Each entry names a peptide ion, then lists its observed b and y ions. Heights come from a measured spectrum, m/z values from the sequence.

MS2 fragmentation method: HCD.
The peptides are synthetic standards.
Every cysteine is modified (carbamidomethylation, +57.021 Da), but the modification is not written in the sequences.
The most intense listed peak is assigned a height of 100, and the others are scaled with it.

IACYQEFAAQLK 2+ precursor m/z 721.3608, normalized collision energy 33
m/z=147.1128, y=27, assignment=y(1)
m/z=185.1284, y=55, assignment=b(2)
m/z=260.1969, y=35, assignment=y(2)
m/z=339.2027, y=2, assignment=y(6)²⁺
m/z=345.1591, y=91, assignment=b(3)
m/z=388.2554, y=32, assignment=y(3)
m/z=459.2926, y=64, assignment=y(4)
m/z=467.7533, y=3, assignment=y(8)²⁺
m/z=508.2224, y=4, assignment=b(4)
m/z=530.3297, y=70, assignment=y(5)
m/z=549.2849, y=3, assignment=y(9)²⁺
m/z=629.3002, y=13, assignment=y(10)²⁺
m/z=636.2810, y=3, assignment=b(5)
m/z=677.3981, y=86, assignment=y(6)
m/z=765.3236, y=3, assignment=b(6)
m/z=806.4407, y=100, assignment=y(7)
m/z=912.3920, y=3, assignment=b(7)
m/z=934.4993, y=89, assignment=y(8)
m/z=983.4291, y=2, assignment=b(8)
m/z=1054.4662, y=5, assignment=b(9)
m/z=1097.5626, y=91, assignment=y(9)
m/z=1182.5248, y=3, assignment=b(10)
m/z=1257.5933, y=44, assignment=y(10)
m/z=1328.6304, y=26, assignment=y(11)

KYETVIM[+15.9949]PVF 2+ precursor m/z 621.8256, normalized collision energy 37
m/z=166.0863, y=25, assignment=y(1)
m/z=265.1547, y=11, assignment=y(2)
m/z=292.1656, y=5, assignment=b(2)
m/z=311.1658, y=1, assignment=b(5)²⁺
m/z=362.2074, y=25, assignment=y(3)
m/z=367.7078, y=9, assignment=b(6)²⁺
m/z=421.2082, y=12, assignment=b(3)
m/z=441.2255, y=11, assignment=b(7)²⁺
m/z=509.2428, y=4, assignment=y(4)
m/z=522.2559, y=11, assignment=b(4)
m/z=539.2861, y=2, assignment=b(9)²⁺
m/z=621.3243, y=87, assignment=b(5)
m/z=622.3269, y=16, assignment=y(5)
m/z=734.4083, y=100, assignment=b(6)
m/z=881.4437, y=39, assignment=b(7)

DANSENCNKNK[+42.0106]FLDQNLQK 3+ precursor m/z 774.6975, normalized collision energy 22
m/z=147.1128, y=15, assignment=y(1)
m/z=187.0713, y=14, assignment=b(2)
m/z=275.1714, y=10, assignment=y(2)
m/z=301.1143, y=14, assignment=b(3)
m/z=388.1463, y=11, assignment=b(4)
m/z=388.2554, y=5, assignment=y(3)
m/z=429.7376, y=5, assignment=y(7)²⁺
m/z=502.2984, y=8, assignment=y(4)
m/z=503.2718, y=12, assignment=y(8)²⁺
m/z=517.1889, y=10, assignment=b(5)
m/z=574.2253, y=2, assignment=b(10)²⁺
m/z=588.3246, y=7, assignment=y(9)²⁺
m/z=630.3569, y=16, assignment=y(5)
m/z=631.2318, y=5, assignment=b(6)
m/z=645.3461, y=8, assignment=y(10)²⁺
m/z=659.2780, y=100, assignment=b(11)²⁺
m/z=709.3936, y=12, assignment=y(11)²⁺
m/z=732.8123, y=30, assignment=b(12)²⁺
m/z=745.3839, y=58, assignment=y(6)
m/z=766.4150, y=13, assignment=y(12)²⁺
m/z=789.3543, y=15, assignment=b(13)²⁺
m/z=791.2625, y=3, assignment=b(7)
m/z=846.4303, y=19, assignment=y(13)²⁺
m/z=858.4680, y=66, assignment=y(7)
m/z=903.4518, y=62, assignment=y(14)²⁺
m/z=905.3054, y=2, assignment=b(8)
m/z=910.8970, y=4, assignment=b(15)²⁺
m/z=967.9731, y=40, assignment=y(15)²⁺
m/z=1005.5364, y=60, assignment=y(8)
m/z=1011.4891, y=57, assignment=y(16)²⁺
m/z=1024.4606, y=14, assignment=b(17)²⁺
m/z=1033.4004, y=3, assignment=b(9)
m/z=1068.5106, y=30, assignment=y(17)²⁺
m/z=1088.4899, y=8, assignment=b(18)²⁺
m/z=1147.4432, y=11, assignment=b(10)
m/z=1175.6418, y=5, assignment=y(9)
m/z=1289.6848, y=1, assignment=y(10)
m/z=1317.5488, y=7, assignment=b(11)
m/z=1464.6172, y=3, assignment=b(12)

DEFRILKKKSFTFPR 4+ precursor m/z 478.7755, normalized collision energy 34
m/z=136.5895, y=6, assignment=y(2)²⁺
m/z=175.1190, y=25, assignment=y(1)
m/z=210.1237, y=5, assignment=y(3)²⁺
m/z=245.0768, y=18, assignment=b(2)
m/z=260.6476, y=2, assignment=y(4)²⁺
m/z=272.1717, y=100, assignment=y(2)
m/z=274.6268, y=9, assignment=b(4)²⁺
m/z=331.1689, y=1, assignment=b(5)²⁺
m/z=380.2292, y=2, assignment=y(9)³⁺
m/z=386.9046, y=3, assignment=b(9)³⁺
m/z=415.9153, y=1, assignment=b(10)³⁺
m/z=417.9239, y=3, assignment=y(10)³⁺
m/z=419.2401, y=52, assignment=y(3)
m/z=441.7452, y=9, assignment=y(7)²⁺
m/z=464.9381, y=7, assignment=b(11)³⁺
m/z=498.6207, y=10, assignment=b(12)³⁺
m/z=505.7927, y=18, assignment=y(8)²⁺
m/z=507.6523, y=5, assignment=y(12)³⁺
m/z=515.8058, y=3, assignment=b(8)²⁺
m/z=520.2878, y=47, assignment=y(4)
m/z=547.6435, y=6, assignment=b(13)³⁺
m/z=548.2463, y=19, assignment=b(4)
m/z=556.6751, y=67, assignment=y(13)³⁺
m/z=569.8402, y=18, assignment=y(9)²⁺
m/z=579.8533, y=6, assignment=b(9)²⁺
m/z=599.6893, y=11, assignment=y(14)³⁺
m/z=623.3693, y=3, assignment=b(10)²⁺
m/z=626.3823, y=6, assignment=y(10)²⁺
m/z=661.3304, y=13, assignment=b(5)
m/z=667.3562, y=10, assignment=y(5)
m/z=682.9243, y=3, assignment=y(11)²⁺
m/z=696.9036, y=5, assignment=b(11)²⁺
m/z=747.4274, y=7, assignment=b(12)²⁺
m/z=754.3882, y=21, assignment=y(6)
m/z=774.4145, y=5, assignment=b(6)
m/z=882.4832, y=9, assignment=y(7)
m/z=902.5094, y=2, assignment=b(7)
m/z=1010.5782, y=2, assignment=y(8)
m/z=1030.6044, y=1, assignment=b(8)

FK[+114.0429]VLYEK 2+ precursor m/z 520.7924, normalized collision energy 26
m/z=147.1128, y=30, assignment=y(1)
m/z=276.1554, y=19, assignment=y(2)
m/z=390.2136, y=28, assignment=b(2)
m/z=439.2187, y=38, assignment=y(3)
m/z=447.2582, y=14, assignment=y(6)²⁺
m/z=489.2820, y=18, assignment=b(3)
m/z=552.3028, y=29, assignment=y(4)
m/z=602.3660, y=15, assignment=b(4)
m/z=651.3712, y=100, assignment=y(5)
m/z=765.4294, y=14, assignment=b(5)
m/z=893.5091, y=16, assignment=y(6)
m/z=894.4720, y=19, assignment=b(6)

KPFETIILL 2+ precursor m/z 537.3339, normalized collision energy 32
m/z=132.1019, y=24, assignment=y(1)
m/z=226.1550, y=2, assignment=b(2)
m/z=245.1860, y=33, assignment=y(2)
m/z=373.2234, y=2, assignment=b(3)
m/z=502.2660, y=3, assignment=b(4)
m/z=603.3137, y=10, assignment=b(5)
m/z=716.3978, y=78, assignment=b(6)
m/z=829.4818, y=100, assignment=b(7)
m/z=942.5659, y=22, assignment=b(8)

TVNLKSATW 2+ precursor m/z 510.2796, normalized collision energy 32
m/z=201.1234, y=71, assignment=b(2)
m/z=205.0972, y=58, assignment=y(1)
m/z=306.1448, y=21, assignment=y(2)
m/z=315.1663, y=38, assignment=b(3)
m/z=428.2504, y=11, assignment=b(4)
m/z=464.2140, y=2, assignment=y(4)
m/z=592.3090, y=48, assignment=y(5)
m/z=643.3774, y=4, assignment=b(6)
m/z=705.3930, y=24, assignment=y(6)
m/z=714.4145, y=7, assignment=b(7)
m/z=815.4622, y=8, assignment=b(8)
m/z=819.4359, y=100, assignment=y(7)
m/z=918.5043, y=4, assignment=y(8)